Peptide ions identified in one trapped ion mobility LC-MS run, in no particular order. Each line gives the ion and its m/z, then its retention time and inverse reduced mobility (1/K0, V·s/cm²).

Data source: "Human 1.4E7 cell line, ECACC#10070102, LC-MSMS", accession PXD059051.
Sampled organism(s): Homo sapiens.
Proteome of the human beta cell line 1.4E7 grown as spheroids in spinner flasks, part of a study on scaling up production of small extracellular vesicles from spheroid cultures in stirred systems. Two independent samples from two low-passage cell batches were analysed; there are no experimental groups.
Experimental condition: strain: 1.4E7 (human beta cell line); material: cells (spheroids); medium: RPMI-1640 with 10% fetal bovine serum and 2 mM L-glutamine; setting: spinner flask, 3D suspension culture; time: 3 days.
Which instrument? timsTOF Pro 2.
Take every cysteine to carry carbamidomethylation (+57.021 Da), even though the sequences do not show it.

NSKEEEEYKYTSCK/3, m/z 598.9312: 7.2 min, 1/K0 0.830
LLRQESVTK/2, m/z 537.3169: 6.6 min, 1/K0 0.859
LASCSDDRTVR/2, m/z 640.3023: 4.7 min, 1/K0 0.912
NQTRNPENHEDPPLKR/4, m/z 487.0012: 5.3 min, 1/K0 0.789
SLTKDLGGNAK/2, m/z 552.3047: 8.3 min, 1/K0 0.866
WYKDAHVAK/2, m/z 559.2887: 7.1 min, 1/K0 0.874
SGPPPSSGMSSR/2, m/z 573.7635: 5.7 min, 1/K0 0.850
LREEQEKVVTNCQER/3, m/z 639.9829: 7.4 min, 1/K0 0.883
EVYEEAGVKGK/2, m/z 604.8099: 7.6 min, 1/K0 0.879
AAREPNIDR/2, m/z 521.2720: 5.5 min, 1/K0 0.804
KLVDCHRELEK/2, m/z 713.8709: 5.9 min, 1/K0 0.953
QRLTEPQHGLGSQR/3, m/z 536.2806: 8.0 min, 1/K0 0.804
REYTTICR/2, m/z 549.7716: 7.9 min, 1/K0 0.830
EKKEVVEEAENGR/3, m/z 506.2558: 5.5 min, 1/K0 0.780
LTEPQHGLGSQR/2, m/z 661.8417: 8.9 min, 1/K0 0.928
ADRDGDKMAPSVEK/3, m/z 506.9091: 6.2 min, 1/K0 0.801
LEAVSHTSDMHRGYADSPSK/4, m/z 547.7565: 8.8 min, 1/K0 0.820
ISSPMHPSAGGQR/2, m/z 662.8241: 8.6 min, 1/K0 0.915
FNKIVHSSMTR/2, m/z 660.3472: 8.4 min, 1/K0 0.956
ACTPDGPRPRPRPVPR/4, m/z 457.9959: 6.7 min, 1/K0 0.759
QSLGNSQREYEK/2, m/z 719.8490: 6.3 min, 1/K0 0.966
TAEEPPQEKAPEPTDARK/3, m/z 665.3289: 8.0 min, 1/K0 0.850
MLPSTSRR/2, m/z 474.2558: 5.6 min, 1/K0 0.809
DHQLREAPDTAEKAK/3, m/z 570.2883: 5.4 min, 1/K0 0.825
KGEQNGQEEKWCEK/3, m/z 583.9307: 5.9 min, 1/K0 0.818
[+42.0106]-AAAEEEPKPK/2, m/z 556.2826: 7.4 min, 1/K0 0.874
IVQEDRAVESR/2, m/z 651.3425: 6.7 min, 1/K0 0.934
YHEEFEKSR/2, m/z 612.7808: 5.4 min, 1/K0 0.902
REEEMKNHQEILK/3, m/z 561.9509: 6.9 min, 1/K0 0.807